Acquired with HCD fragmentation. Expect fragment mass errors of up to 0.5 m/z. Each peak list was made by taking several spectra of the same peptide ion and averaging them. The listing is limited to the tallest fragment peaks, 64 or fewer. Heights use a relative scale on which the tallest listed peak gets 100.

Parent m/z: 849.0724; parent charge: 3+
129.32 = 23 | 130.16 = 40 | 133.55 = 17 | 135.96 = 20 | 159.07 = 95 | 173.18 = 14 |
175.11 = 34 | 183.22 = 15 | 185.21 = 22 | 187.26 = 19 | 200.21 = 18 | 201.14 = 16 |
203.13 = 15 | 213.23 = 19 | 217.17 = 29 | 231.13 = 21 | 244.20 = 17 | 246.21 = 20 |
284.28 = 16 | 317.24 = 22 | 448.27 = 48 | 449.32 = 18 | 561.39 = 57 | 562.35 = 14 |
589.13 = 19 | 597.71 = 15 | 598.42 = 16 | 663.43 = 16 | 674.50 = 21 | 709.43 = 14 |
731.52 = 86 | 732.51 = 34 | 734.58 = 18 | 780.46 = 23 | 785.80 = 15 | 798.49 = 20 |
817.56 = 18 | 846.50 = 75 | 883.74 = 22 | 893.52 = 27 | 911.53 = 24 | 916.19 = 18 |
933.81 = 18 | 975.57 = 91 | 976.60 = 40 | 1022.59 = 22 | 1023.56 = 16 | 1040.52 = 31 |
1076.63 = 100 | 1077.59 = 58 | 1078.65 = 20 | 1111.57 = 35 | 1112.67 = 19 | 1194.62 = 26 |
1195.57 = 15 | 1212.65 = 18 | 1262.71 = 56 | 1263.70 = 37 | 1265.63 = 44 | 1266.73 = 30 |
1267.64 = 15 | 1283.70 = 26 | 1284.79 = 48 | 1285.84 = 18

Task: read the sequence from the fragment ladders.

At charge 3+, a precursor m/z of 849.0724 gives a neutral mass of 2544.195 Da.

y series read C-terminus first; origin at water plus a proton (19.018):
y1 175.11: +156.09 = R
y2 246.21: +71.10 = A
y3 317.24: +71.03 = A
y4 448.27: +131.03 = M
y5 561.39: +113.12 = L/I
y6 674.50: +113.11 = L/I
y7 731.52: +57.02 = G
y8 846.50: +114.98 = D
y9 975.57: +129.07 = E
y10 1076.63: +101.06 = T
y11 1262.71: +186.08 = W
Mass difference, last y ion to MH+: 1282.49 = residues left unassigned

The b ladder begins at 1.007 (a proton) and is read from the N-terminus:
b2 231.13: +230.12 = a mass that would fit D + D, or E + T, or M + V
b? 798.49: +567.36 = residues left unassigned
b? 911.53: +113.04 = L/I
b? 1040.52: +128.99 = E
b? 1111.57: +71.05 = A
b? 1212.65: +101.08 = T
b? 1283.70: +71.05 = A

Result: <230.12><567.36>LEATAWTEDGLLMAAR, incomplete where a mass is shown. L = Leu or Ile.

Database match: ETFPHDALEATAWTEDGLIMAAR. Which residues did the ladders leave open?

230.12 = ET (calculated 230.090)
567.36 = FPHDA (calculated 567.244)
Calculated mass 2544.195 Da; observed 2544.195 Da.

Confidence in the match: near certain, 99%
Assigned peaks: immonium W = 159.07; y1 = 175.11; a2 = 203.13; b2-H2O = 213.23; b2 = 231.13; y2 = 246.21; y3 = 317.24; y4 = 448.27; y4 isotope = 449.32; y5 = 561.39; y5 isotope = 562.35; y6 = 674.50; y7 = 731.52; y7 isotope = 732.51; b7-H2O = 780.46; b14++ = 785.80; b7 = 798.49; y8 = 846.50; b8-H2O = 893.52; b8 = 911.53; y9 = 975.57; y9 isotope = 976.60; b9-H2O = 1022.59; b9-H2O isotope = 1023.56; b9 = 1040.52; y10 = 1076.63; y10 isotope = 1077.59; b10 = 1111.57; b10 isotope = 1112.67; b11-H2O = 1194.62; b11-H2O isotope = 1195.57; b11 = 1212.65; y11 = 1262.71; y11 isotope = 1263.70; b12-H2O = 1265.63; b12-H2O isotope = 1266.73; b12 = 1283.70